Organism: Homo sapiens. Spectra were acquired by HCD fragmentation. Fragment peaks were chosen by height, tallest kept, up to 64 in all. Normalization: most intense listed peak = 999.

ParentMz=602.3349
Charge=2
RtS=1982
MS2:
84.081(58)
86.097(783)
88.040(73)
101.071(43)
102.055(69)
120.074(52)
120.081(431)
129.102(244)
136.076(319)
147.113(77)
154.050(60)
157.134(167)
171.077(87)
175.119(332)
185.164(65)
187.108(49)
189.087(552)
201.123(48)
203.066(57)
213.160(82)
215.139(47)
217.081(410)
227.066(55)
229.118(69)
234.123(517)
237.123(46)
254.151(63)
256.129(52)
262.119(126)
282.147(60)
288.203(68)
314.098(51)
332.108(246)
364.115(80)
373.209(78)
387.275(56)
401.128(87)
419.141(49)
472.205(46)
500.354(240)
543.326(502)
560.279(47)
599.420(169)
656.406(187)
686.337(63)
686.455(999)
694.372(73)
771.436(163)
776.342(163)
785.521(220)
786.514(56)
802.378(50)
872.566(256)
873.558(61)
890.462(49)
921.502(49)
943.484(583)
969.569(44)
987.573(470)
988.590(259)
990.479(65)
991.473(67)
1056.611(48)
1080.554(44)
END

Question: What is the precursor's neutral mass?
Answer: First m/z − 1.00728, then × 2: 1202.655 Da.

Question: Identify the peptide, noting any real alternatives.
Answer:
#1 SEDSVSVLVLR (confidence 0.99)

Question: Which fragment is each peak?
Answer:
- 86.097: immonium L/I
- 88.040: immonium D
- 102.055: immonium E
- 175.119: y1
- 185.164: internal VL-CO
- 187.108: internal SV
- 189.087: a2
- 203.066: internal DS
- 213.160: internal VL
- 217.081: b2
- 288.203: y2
- 314.098: b3-H2O
- 332.108: b3
- 373.209: internal SVSV
- 387.275: y3
- 401.128: b4-H2O
- 419.141: b4
- 500.354: y4
- 599.420: y5
- 686.455: y6
- 785.521: y7
- 872.566: y8
- 969.569: y9-H2O
- 987.573: y9